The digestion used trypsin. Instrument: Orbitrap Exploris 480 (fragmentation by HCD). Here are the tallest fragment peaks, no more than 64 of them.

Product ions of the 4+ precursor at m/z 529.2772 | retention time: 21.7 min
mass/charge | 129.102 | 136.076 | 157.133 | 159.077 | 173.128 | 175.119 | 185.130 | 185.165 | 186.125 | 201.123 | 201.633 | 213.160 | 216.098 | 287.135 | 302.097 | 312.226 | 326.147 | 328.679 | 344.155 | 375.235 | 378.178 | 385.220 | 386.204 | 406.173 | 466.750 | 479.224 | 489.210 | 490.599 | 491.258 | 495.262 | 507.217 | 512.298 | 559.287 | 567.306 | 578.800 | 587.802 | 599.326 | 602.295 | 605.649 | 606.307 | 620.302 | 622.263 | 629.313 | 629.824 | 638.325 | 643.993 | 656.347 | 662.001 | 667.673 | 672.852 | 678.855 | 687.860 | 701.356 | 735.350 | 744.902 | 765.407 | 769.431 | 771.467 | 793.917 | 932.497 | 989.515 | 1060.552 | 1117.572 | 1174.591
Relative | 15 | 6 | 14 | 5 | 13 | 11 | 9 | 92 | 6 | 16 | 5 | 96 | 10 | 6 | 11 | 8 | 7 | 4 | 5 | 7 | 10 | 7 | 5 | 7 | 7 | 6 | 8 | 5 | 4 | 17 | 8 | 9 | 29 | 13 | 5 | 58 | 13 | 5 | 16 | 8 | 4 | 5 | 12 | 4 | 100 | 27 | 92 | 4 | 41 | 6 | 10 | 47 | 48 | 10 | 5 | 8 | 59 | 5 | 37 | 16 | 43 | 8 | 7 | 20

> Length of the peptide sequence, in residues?
Its length is 19 residues.

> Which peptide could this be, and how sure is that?
IADDLGKGNITQEELDRAR
Est. probability: 99%

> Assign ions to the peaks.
[(701.356, "y12 2+"), (667.673, "y18 3+"), (793.917, "y14 2+"), (559.287, "y9 2+"), (643.993, "y17 3+"), (605.649, "y16 3+"), (157.133, "a2"), (567.306, "y15 3+"), (175.119, "y1"), (302.097, "int. ADD"), (185.130, "b2"), (765.407, "y13 2+"), (385.220, "int. LDR"), (1117.572, "y9"), (672.852, "y11 2+"), (201.633, "y3 2+"), (386.204, "int. GNIT")]
Likely also present: VLVTGGAGYIGSHTVR/3 at m/z 529.63, with b2 213.160, b3 312.226, y3 375.235, y4 512.298, y5 599.326, y6 656.347, y7 769.431, y8 932.497, y9 989.515, y10 1060.552, y12 1174.591